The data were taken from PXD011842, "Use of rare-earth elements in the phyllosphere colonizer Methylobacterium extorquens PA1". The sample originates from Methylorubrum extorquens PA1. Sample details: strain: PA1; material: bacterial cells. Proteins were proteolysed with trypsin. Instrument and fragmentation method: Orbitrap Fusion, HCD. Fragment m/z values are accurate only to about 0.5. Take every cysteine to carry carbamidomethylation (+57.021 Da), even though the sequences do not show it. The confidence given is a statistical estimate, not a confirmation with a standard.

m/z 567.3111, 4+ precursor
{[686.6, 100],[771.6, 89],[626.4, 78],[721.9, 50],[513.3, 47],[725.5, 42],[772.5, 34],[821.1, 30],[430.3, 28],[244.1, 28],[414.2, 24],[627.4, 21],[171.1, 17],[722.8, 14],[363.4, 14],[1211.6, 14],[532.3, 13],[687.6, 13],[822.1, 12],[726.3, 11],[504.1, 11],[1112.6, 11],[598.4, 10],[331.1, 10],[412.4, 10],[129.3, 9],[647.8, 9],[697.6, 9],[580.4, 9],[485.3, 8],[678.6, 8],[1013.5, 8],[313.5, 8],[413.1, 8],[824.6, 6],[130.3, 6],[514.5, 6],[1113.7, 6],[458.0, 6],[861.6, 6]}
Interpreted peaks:
244.1 y2 +PK
331.1 y3 +S
430.3 y4 +V
580.4 y10++
686.6 y12++ +PD
458.0 y12+++
721.9 y13++ +A
771.6 y14++ +V
821.1 y15++ +V
414.2 b4
513.3 b5 +V
626.4 b6 +I
725.5 b7 +V
363.4 b7++
824.6 b8 +V
861.6 b16++
485.3 a5
598.4 a6
514.5 b5 M+1
627.4 b6 M+1
726.3 b7 M+1
Putative peptide: RAGEVIVVAPDRVDLMDVSPK (99%)
Mods: none; Bond coverage: 11 of 20; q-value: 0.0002; Protein: DNA-directed RNA polymerase subunit beta (rpoB, A9W8N8); Position in protein: 646-666; Measured neutral mass: 2265.215 Da; Residues the ladder does not order: R1-E4, P10-D11, R12-M16, P20-K21